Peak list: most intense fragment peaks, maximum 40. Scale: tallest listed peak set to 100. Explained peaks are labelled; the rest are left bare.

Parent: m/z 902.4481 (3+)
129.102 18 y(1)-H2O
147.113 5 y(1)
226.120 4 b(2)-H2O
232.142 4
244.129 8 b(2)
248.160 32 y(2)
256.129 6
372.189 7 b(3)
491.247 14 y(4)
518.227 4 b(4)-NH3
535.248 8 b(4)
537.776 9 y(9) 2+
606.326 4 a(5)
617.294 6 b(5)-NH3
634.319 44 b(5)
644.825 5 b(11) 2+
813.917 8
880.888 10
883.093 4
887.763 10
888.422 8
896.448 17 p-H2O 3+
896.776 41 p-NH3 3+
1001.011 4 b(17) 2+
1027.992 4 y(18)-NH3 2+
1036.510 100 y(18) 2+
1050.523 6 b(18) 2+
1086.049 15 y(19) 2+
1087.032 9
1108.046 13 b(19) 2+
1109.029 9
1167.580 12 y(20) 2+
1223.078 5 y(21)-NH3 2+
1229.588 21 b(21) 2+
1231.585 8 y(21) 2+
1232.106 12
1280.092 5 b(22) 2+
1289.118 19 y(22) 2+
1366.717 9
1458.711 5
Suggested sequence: KDQYVPEVSELEVDRVNVDQDTK (prob. 99%)
Calculated monoisotopic mass: 2704.3192 Da
Mass error: +1.2 ppm
Matched intensity: 82%
Cleavages seen: 12 of 22
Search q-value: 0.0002
Protein: Small ribosomal subunit protein eS17A (rps1701, O42984)
Protein's organism: Schizosaccharomyces pombe
Measured neutral mass: 2704.322 Da
Residues the ladder does not order: P6-L11, E12-D14, R15-N17, Q20-D21

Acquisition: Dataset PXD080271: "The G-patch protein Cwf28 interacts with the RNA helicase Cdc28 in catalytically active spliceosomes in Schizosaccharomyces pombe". Derived from Schizosaccharomyces pombe. Recorded for this sample: strain: h- cwf28-TAP::KanMX4; genotype: Cwf28 C-terminally TAP-tagged; material: tandem affinity purification eluate from cells; treatment: bait: Cwf28-TAP; medium: YE + 5S, 32 °C; extract: tandem affinity purification, tryptic digest. Peptides were generated by digestion with trypsin. Mass spectrometer: LTQ Orbitrap Elite. Fragmentation method: HCD.